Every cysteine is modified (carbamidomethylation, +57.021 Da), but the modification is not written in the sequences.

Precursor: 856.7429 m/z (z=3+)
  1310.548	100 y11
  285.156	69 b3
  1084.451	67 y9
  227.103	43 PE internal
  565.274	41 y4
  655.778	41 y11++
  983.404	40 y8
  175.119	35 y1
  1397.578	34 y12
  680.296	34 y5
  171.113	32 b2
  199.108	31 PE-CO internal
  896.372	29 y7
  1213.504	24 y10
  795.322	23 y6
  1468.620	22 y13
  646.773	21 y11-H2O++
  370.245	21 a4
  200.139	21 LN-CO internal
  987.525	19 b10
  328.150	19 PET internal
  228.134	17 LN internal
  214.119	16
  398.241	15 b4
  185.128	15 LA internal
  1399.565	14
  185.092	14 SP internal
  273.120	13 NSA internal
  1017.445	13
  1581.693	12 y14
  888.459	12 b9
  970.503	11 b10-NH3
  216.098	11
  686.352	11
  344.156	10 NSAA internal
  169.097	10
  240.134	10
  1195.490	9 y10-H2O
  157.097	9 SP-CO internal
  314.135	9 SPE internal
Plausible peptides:
1) GLNIFNSAAVLASPETSTDDNFER	0.99
Mods: none | Calculated mass: 2567.2140 Da | Mass error: -2.8 ppm | Intensity explained: 92% | Protein's organism: Ruegeria pomeroyi | Stretches of unproven order: G1-L2, F5-A9, N21-E23

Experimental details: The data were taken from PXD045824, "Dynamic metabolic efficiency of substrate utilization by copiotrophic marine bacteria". The study's record names Alteromonas macleodii and Ruegeria pomeroyi DSS-3. Experimental condition: strain: DSS-3; material: cells; medium: acetate. Enzymatic digestion was performed using trypsin. Mass spectrometer used: Orbitrap Fusion.